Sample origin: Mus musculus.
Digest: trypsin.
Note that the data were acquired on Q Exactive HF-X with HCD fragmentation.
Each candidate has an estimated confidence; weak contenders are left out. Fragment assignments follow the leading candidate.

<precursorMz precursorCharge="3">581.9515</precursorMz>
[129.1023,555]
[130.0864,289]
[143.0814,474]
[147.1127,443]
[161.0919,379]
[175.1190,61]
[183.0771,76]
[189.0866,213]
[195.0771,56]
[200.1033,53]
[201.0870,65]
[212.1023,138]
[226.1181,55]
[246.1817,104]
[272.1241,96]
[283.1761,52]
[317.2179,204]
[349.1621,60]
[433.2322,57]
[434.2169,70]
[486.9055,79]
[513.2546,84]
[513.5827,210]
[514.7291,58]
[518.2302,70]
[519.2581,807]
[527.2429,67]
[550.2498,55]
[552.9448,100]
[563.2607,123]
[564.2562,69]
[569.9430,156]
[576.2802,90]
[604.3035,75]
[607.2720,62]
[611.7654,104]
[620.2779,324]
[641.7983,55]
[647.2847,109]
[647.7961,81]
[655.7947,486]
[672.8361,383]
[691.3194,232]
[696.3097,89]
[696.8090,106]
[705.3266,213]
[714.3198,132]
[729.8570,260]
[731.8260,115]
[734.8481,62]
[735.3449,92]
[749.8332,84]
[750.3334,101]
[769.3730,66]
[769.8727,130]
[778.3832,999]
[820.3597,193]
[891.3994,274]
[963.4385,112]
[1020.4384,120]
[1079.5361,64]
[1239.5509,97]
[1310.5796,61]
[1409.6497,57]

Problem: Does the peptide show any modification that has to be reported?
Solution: The answer is no.

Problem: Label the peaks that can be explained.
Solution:
| m/z | ion |
|---|---|
| 147.1127 | y1+ |
| 246.1817 | y2+ |
| 317.2179 | y3+ |
| 433.2322 | y7++ |
| 1079.5361 | y9+ |
| 604.3035 | y10++ |
| 672.8361 | y11++ |
| 729.8570 | y12++ |
| 486.9055 | y12+++ |
| 778.3832 | y13++ |
| 519.2581 | y13+++ |
| 552.9448 | y14+++ |
| 189.0866 | b2+ |
| 714.3198 | b12++ |
| 749.8332 | b13++ |
| 129.1023 | y1-H2O+ |
| 130.0864 | y1-NH3+ |
| 769.3730 | y13-H2O++ |
| 769.8727 | y13-NH3++ |
| 647.2847 | b6-H2O+ |
| 647.7961 | b11-H2O++ |
| 161.0919 | a2+ |
| 576.2802 | precursor-NH3+++ |
| 212.1023 | internal PN |
| 349.1621 | internal PNH |
| 434.2169 | internal RNY |
| 691.3194 | internal PNHQVD |
| 750.3334 | b13++ M+1 |

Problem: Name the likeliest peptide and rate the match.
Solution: STPNHQVDRNYDAVK (prob. 0.99)